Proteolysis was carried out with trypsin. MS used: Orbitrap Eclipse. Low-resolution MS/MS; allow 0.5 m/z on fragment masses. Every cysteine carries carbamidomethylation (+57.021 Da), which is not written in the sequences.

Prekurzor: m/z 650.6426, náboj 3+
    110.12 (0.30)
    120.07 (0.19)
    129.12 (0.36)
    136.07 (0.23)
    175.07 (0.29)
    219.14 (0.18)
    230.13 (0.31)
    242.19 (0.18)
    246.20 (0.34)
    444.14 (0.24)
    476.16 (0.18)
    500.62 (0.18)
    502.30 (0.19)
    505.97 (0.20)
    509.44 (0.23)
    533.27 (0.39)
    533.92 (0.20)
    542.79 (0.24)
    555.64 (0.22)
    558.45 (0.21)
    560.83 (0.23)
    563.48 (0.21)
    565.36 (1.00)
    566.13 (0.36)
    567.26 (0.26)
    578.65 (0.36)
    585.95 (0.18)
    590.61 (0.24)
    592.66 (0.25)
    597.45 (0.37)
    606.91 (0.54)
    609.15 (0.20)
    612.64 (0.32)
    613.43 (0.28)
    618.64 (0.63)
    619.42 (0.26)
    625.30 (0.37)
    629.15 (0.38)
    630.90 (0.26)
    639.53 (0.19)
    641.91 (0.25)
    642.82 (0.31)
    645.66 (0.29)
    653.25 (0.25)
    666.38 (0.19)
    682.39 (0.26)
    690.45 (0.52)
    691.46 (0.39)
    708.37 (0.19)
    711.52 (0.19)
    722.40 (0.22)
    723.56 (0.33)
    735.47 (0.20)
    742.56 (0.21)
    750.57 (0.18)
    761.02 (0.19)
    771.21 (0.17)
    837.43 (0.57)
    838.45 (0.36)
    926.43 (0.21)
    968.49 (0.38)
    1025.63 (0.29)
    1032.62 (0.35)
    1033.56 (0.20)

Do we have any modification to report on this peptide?
Nope.

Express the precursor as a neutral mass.
Multiplying (m/z − 1.00728) by 3 gives a neutral mass of 1948.906 Da.

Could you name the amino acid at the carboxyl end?
R = arginine.

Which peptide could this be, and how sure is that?
RPAAVASGQGSMFAEEDAR [firm]

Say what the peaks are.
120.07 -> imm(F), 129.12 -> a1+, 175.07 -> y1+, 246.20 -> y2+, 630.90 -> b13++, 666.38 -> b14++, 690.45 -> y6+, 837.43 -> y7+, 968.49 -> y8+

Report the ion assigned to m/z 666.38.
m/z 666.38, ion b14++, the first 14 residues (RPAAVASGQGSMFA), charge 2+.

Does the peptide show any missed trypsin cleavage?
Missed sites: 0.